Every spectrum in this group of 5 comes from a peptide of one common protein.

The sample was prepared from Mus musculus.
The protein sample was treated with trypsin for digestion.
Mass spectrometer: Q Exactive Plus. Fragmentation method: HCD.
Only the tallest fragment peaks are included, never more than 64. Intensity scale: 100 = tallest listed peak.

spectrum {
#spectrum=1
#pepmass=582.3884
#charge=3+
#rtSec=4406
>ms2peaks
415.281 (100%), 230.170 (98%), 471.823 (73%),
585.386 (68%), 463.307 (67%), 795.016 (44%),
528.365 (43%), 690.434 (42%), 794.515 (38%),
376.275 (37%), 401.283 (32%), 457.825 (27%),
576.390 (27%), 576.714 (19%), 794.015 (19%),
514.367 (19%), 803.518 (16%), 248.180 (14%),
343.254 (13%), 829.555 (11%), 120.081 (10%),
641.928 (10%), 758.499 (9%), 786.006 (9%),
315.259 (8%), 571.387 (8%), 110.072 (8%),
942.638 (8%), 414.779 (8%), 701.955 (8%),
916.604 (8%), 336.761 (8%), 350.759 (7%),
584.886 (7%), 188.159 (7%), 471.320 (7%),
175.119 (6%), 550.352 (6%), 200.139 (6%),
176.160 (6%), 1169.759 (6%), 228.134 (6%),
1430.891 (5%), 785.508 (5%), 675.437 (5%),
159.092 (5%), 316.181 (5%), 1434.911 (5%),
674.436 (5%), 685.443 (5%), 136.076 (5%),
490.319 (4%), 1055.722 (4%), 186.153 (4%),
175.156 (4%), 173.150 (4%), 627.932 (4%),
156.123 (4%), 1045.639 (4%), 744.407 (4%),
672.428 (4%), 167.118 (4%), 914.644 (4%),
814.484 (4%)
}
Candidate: [TMT6plex]-LK[TMT6plex]ELINISK[TMT6plex]
Est. probability: 99%
Matched peaks: internal-IN-CO 200.139, internal-IN 228.134, cleaved tag 230.170, a1 315.259, b1 343.254, b2++ 350.759, y1 376.275, b3++ 415.281, y2 463.307, b4++ 471.823, b5++ 528.365, y3 576.390, prec-NH3+++ 576.714, b6++ 585.386, b7++ 641.928, y4-H2O 672.428, b8++ 685.443, y4 690.434, y8++ 701.955, y5-H2O 785.508, y5 803.518, b3 829.555, a4 914.644, y6 916.604, b4 942.638, y7 1045.639, b5 1055.722, b6 1169.759

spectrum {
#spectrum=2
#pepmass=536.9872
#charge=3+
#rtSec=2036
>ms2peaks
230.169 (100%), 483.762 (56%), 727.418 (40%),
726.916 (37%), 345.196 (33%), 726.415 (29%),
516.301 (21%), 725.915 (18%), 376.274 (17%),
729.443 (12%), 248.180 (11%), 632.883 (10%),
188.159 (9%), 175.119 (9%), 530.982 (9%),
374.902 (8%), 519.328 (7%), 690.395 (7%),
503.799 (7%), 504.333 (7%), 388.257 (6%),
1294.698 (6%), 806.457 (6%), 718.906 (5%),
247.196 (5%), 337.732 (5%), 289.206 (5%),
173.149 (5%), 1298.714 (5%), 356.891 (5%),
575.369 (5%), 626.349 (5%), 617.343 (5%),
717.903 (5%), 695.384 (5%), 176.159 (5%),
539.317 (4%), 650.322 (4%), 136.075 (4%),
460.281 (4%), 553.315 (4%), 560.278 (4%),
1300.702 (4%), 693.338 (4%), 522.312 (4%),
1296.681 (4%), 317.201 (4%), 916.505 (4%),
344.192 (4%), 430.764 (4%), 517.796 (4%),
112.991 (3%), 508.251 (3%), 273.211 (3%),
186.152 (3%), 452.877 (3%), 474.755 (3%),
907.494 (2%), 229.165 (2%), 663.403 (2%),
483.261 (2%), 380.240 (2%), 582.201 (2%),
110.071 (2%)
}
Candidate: [TMT6plex]-DK[TMT6plex]TGSSAQK[TMT6plex]
Est. probability: 99%
Matched peaks: cleaved tag 230.169, a1 317.201, b1 345.196, y1 376.274, b4++ 430.764, y2 504.333, b6++ 517.796, prec-H2O+++ 530.982, b7++ 553.315, y3 575.369, b8++ 617.343, y8++ 632.883, y6 806.457, y7 907.494

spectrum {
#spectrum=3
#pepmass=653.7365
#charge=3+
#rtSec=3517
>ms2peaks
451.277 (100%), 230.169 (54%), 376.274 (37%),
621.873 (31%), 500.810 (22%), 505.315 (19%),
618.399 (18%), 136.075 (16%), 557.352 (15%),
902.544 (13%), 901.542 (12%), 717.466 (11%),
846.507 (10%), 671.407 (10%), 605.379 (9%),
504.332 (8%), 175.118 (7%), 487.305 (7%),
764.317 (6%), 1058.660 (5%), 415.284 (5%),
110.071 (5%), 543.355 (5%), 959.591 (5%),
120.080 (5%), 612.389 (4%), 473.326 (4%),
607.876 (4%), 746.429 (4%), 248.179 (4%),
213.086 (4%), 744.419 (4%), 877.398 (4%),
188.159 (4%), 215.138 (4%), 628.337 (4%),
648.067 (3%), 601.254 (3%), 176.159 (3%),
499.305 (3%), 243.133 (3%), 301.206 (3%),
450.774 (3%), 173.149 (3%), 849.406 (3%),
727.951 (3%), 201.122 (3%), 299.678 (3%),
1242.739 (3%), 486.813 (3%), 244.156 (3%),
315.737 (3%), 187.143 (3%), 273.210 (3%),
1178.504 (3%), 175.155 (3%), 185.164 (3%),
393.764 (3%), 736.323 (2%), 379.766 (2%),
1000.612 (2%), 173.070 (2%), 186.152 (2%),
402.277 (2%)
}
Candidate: [TMT6plex]-AK[TMT6plex]QDVIEVIEK[TMT6plex]
Est. probability: 99%
Matched peaks: internal-IE-CO 215.138, cleaved tag 230.169, internal-IE 243.133, y2-H2O++ 244.156, a1 273.210, b1 301.206, y1 376.274, b3++ 393.764, b4++ 451.277, y2-H2O 487.305, b5++ 500.810, y2 505.315, b6++ 557.352, y3 618.399, b7++ 621.873, prec-NH3+++ 648.067, b8++ 671.407, y4 717.466, b9++ 727.951, y5 846.507, b4 901.542, b4 M+1 902.544, y6 959.591, b5 1000.612, y7 1058.660, b7 1242.739

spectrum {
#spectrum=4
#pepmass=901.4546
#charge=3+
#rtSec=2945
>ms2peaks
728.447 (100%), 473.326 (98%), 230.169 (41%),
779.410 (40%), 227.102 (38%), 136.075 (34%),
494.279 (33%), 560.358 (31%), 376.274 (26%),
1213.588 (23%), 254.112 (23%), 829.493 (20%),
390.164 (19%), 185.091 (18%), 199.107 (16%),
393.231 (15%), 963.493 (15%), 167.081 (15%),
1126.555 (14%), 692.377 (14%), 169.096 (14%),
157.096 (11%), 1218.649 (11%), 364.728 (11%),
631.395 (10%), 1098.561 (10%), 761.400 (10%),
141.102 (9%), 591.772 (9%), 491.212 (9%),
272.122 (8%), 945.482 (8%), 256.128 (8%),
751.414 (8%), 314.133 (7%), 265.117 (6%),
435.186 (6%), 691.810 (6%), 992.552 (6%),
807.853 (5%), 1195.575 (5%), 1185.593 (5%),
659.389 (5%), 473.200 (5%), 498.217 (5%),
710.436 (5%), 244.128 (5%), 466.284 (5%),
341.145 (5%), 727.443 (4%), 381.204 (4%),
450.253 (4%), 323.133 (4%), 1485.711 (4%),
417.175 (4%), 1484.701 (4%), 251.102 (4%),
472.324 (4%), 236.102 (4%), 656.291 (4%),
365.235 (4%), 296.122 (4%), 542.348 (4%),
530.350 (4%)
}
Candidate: [TMT6plex]-YTPTSPSYSPSSPEYTPASPK[TMT6plex]
Est. probability: 99%
Matched peaks: Imm-Y 136.075, internal-PA-CO 141.102, internal-SP-CO 157.096, internal-SP-H2O 167.081, internal-PA 169.096, internal-SP 185.091, internal-TP 199.107, internal-PE 227.102, cleaved tag 230.169, internal-SY 251.102, internal-SPS-H2O 254.112, internal-PAS 256.128, internal-YT 265.117, internal-SPS 272.122, internal-SPE-H2O 296.122, internal-SPE 314.133, y5++ 364.728, a1 365.235, y1 376.274, internal-PEY 390.164, b1 393.231, internal-SPSY 435.186, a2 466.284, y2 473.326, internal-PEYT 491.212, b2 494.279, internal-PSSPE 498.217, y3-H2O 542.348, y3 560.358, y4 631.395, b4 692.377, y5-H2O 710.436, y5 728.447, a5 751.414, b5-H2O 761.400, b5 779.410, y6 829.493, b7-H2O 945.482, b7 963.493, y7 992.552, a8 1098.561, b8 1126.555, a9 1185.593, b9-H2O 1195.575, b9 1213.588, y9 1218.649, b12 1484.701, b12 M+1 1485.711

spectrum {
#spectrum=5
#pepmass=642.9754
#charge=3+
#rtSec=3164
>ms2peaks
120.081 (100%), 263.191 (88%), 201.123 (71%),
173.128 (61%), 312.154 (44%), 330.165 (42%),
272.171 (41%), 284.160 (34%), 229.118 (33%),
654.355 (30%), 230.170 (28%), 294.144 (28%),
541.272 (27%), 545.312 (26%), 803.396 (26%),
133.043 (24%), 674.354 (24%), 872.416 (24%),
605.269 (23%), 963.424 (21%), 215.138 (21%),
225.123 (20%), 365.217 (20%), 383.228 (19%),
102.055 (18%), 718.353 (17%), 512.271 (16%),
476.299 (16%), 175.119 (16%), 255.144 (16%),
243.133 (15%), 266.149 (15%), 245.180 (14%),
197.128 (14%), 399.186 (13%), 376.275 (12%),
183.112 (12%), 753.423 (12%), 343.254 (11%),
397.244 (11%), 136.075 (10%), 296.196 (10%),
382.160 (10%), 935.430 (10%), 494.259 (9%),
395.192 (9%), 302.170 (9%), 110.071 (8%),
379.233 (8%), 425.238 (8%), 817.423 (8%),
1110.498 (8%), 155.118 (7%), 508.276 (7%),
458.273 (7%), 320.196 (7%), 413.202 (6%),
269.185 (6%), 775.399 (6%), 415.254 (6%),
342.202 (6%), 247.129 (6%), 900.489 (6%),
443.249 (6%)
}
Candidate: [TMT6plex]-ISDEEC[Carbamidomethyl]FVLGM[Oxidation]EPR
Est. probability: 99%
Matched peaks: Imm-E 102.055, Imm-F 120.081, Imm-C(cam) 133.043, y1 175.119, cleaved tag 230.170, y2-NH3 255.144, y2 272.171, b1 343.254, y5-CH4SO 541.272, b3 545.312, y5 605.269, y6-CH4SO 654.355, b4 674.354, y6 718.353, y7-CH4SO 753.423, a5 775.399, b5 803.396, y7 817.423, y8-CH4SO 900.489, a6 935.430, b6 963.424, b7 1110.498

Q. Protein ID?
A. DNA-directed RNA polymerase II subunit RPB1 (Polr2a, P08775).